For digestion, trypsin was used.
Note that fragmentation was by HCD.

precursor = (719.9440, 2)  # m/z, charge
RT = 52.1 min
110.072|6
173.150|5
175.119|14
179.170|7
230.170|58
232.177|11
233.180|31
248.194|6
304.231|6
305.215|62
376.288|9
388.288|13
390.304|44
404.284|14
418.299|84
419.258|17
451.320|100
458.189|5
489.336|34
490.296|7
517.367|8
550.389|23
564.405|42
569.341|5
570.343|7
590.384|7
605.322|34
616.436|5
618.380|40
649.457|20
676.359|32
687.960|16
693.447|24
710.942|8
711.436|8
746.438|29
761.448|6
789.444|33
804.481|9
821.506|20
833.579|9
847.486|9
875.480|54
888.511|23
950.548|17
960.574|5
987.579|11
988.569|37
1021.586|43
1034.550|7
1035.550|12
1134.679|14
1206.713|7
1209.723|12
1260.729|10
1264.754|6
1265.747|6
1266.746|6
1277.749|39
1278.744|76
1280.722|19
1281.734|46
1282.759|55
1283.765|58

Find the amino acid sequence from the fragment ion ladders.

Neutral mass 1437.873 Da (precursor m/z 719.9440, 2+).

y series | from C-terminus | start H2O + H+ (19.018):
y1 451.320: +432.302 = K(+304.21)
y2 564.405: +113.085 = L/I
y3 693.447: +129.042 = E
y4 821.506: +128.059 = Q
y5 950.548: +129.042 = E
y6 1021.586: +71.038 = A
Difference between MH+ and the last y ion: 417.29 = L/I with the terminal +304.21

b series, reading in from the N-terminus, initial value a proton (1.007):
b1 418.299: +417.292 = L/I with the terminal +304.21
b2 489.336: +71.037 = A
b3 618.380: +129.044 = E
b4 746.438: +128.058 = Q
b5 875.480: +129.042 = E
b6 988.569: +113.089 = L/I
Subtract the last b ion from the whole peptide (MH+, less water): 432.30 = K(+304.21)

The matching sequence is [TMTpro]-IAEQELK[TMTpro], which has a calculated mass of 1437.869 Da. These steps cannot tell L from I.

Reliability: 99%
Fragment annotation: 305.215 [cleaved tag]; 390.304 [a(1)]; 418.299 [b(1)]; 451.320 [y(1)]; 458.189 [int. AEQE]; 489.336 [b(2)]; 564.405 [y(2)]; 590.384 [a(3)]; 618.380 [b(3)]; 693.447 [y(3)]; 710.942 [parent-H2O 2+]; 711.436 [parent-NH3 2+]; 746.438 [b(4)]; 804.481 [y(4)-NH3]; 821.506 [y(4)]; 847.486 [a(5)]; 875.480 [b(5)]; 950.548 [y(5)]; 960.574 [a(6)]; 988.569 [b(6)]; 1021.586 [y(6)]